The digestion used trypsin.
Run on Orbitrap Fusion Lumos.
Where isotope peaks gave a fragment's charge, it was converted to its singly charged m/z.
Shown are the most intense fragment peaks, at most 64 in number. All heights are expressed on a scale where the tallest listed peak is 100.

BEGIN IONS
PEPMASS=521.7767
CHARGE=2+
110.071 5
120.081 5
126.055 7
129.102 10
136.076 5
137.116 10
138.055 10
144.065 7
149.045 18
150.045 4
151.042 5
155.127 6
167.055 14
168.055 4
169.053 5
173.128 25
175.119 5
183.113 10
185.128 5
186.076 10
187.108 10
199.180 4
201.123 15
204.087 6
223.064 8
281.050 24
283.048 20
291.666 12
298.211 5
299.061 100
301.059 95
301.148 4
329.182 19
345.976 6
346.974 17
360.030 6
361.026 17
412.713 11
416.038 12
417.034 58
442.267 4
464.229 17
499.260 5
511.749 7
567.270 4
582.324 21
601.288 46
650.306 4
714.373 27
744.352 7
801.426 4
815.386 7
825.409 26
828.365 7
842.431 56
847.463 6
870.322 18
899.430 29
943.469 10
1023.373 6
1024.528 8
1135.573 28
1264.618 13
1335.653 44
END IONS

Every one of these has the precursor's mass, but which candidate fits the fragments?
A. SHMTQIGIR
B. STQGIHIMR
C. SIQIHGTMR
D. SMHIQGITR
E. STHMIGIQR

Chosen: C (SIQIHGTMR). Matched b and y ion counts: 1 for A, 1 for B, 9 for C, 1 for D and 1 for E.

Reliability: 0.99
Ion assignments: 110.071: immonium H, 173.128: a2, 175.119: y1, 183.113: b2-H2O, 201.123: b2, 301.148: y5²⁺, 329.182: b3, 412.713: y7-H2O²⁺, 442.267: b4, 464.229: y4, 601.288: y5, 714.373: y6, 825.409: y7-NH3, 842.431: y7